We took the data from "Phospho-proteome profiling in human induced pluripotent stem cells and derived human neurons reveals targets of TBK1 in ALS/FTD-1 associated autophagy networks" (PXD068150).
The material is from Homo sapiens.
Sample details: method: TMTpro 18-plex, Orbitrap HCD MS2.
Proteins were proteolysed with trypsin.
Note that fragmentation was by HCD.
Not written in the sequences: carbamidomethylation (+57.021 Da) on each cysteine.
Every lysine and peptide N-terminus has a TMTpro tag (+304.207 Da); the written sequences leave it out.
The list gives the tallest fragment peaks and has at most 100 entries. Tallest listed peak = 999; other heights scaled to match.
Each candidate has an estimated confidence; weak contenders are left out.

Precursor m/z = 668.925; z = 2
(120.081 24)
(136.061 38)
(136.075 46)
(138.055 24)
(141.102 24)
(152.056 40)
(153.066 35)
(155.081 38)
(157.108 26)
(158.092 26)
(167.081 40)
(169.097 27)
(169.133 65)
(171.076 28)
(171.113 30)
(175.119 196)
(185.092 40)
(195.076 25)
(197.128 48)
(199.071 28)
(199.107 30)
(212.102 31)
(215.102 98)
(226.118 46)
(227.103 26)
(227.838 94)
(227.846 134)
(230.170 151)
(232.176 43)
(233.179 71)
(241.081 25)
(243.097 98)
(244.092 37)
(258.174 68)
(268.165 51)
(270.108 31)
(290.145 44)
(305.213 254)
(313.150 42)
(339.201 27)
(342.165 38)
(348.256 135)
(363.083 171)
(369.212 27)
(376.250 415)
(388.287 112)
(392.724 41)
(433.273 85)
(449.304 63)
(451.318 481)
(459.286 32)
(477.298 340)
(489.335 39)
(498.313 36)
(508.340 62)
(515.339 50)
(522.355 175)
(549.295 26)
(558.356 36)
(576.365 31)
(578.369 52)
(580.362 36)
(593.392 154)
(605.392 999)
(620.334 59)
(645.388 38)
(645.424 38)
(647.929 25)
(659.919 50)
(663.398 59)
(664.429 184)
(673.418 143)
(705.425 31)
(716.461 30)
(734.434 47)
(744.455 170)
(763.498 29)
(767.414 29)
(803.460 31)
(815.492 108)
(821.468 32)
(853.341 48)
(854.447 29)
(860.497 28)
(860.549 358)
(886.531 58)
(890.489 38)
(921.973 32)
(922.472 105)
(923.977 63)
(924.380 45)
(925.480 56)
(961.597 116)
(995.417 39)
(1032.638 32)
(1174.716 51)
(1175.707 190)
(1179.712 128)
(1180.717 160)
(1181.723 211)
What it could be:
- ATPVAAAK - 99%
Chemical formula: C48[13C]14H107N11[15N]4O16; Intensity explained: 40%; Source protein: Microtubule-associated protein 1S (MAP1S, Q66K74); Residues whose order the peaks leave open: none
What each peak is:
268.165  internal-PVA
305.213  tag ion
339.201  internal-PVAA
348.256  a1
369.212  internal-TPVA
376.250  b1
449.304  a2
451.318  y1
459.286  b2-H2O
477.298  b2
522.355  y2
576.365  y3-NH3
593.392  y3
645.424  a4
659.919  parent-H2O 2+
664.429  y4
673.418  b4
716.461  a5
744.455  b5
763.498  y5
815.492  b6
860.549  y6
886.531  b7
961.597  y7